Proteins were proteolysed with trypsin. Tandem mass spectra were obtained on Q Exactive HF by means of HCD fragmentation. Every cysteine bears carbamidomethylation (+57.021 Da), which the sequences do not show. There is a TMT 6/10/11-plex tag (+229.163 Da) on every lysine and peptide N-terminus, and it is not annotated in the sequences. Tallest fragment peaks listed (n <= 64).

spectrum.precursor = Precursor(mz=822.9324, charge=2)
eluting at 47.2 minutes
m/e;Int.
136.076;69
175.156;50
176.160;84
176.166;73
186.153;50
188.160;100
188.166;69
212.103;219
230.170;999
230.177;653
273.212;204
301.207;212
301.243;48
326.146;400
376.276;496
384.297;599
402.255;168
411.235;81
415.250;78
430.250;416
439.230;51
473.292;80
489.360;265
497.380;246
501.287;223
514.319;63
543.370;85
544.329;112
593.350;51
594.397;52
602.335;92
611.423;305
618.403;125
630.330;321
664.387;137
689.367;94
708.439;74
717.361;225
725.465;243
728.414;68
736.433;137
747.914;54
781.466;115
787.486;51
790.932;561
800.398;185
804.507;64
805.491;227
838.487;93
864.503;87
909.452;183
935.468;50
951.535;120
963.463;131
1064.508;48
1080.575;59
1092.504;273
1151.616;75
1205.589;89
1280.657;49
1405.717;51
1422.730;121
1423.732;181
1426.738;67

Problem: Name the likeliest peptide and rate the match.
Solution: AEAESM[Oxidation]YQ[Deamidated]IK [99%]

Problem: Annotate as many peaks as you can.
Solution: 230.17 tag ion, 790.93 precursor-CH4SO++, 376.28 y_1, 430.25 b_2, 630.33 b_4, 1092.50 b_8-CH4SO, 489.36 y_2, 717.36 b_5, 501.29 b_3, 301.21 b_1, 273.21 a_1, 800.40 b_6-CH4SO, 402.26 a_2, 963.46 b_7-CH4SO, 618.40 y_3, 951.54 y_6-CH4SO, 781.47 y_4, 689.37 a_5, 602.34 a_4, 1205.59 b_9-CH4SO, 864.50 y_5-CH4SO, 473.29 a_3, 1151.62 y_8-CH4SO, 136.08 immonium Y, 1080.58 y_7-CH4SO, 1280.66 y_9-CH4SO

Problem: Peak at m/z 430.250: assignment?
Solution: The identity of the m/z 430.250 peak is b_2: the first 2 residues (AE), charge 1+.

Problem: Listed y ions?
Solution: y1, y2, y3 and y4.

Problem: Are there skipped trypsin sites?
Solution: None were missed.

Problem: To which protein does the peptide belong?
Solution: Keratin, type II cytoskeletal 8 (KRT8, P05787), residues 276 to 285.